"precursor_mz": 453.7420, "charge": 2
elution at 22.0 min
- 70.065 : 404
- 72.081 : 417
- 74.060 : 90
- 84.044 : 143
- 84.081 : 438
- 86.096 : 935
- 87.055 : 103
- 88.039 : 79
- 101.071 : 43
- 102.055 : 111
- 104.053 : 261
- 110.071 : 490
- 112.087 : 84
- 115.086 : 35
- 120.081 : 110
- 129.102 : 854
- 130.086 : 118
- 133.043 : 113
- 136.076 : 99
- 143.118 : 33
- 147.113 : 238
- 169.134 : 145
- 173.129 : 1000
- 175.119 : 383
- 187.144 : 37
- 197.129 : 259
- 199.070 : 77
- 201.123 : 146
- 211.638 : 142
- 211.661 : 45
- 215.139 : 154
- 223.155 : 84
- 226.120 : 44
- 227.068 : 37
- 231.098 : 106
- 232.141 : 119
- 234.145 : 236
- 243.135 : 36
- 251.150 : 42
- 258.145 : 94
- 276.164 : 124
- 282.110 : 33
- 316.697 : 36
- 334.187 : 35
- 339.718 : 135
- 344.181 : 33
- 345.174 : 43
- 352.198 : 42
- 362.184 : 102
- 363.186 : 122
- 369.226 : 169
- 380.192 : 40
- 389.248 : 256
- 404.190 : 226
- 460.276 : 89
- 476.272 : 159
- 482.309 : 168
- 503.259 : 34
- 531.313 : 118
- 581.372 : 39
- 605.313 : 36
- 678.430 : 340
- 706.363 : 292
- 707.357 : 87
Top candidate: SLTELESK (very strong, 99%)
PTMs: none | Elemental formula: C38H67N9O16 | Theoretical neutral mass: 905.4706 Da | Intensity explained: 45% | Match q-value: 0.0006 | Observed mass: 905.469 Da | Residues whose order the peaks leave open: S1-L2
Fragment annotation: {"immonium T": 74.060, "immonium E-18": 84.044, "immonium K-17": 84.081, "immonium L/I": 86.096, "immonium E": 102.055, "y1-18": 129.102, "y1-17": 130.086, "y1": 147.113, "a2": 173.129, "b2": 201.123, "y2": 234.145, "internal-LTE": 344.181, "y3-18": 345.174, "y3": 363.186, "y4": 476.272, "y5": 605.313, "y6": 706.363}

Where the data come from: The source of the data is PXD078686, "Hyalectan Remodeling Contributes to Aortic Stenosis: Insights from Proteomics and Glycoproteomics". The sample comes from Homo sapiens. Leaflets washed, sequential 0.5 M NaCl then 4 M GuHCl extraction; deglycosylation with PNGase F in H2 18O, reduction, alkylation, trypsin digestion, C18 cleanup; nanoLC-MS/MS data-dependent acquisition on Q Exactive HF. Recorded for this sample: material: aortic valve leaflet; extract: 4 M guanidine hydrochloride extract (core matrisome), deglycosylated. Enzymatic digestion was performed using trypsin. Instrument: Q Exactive HF; fragmentation: HCD.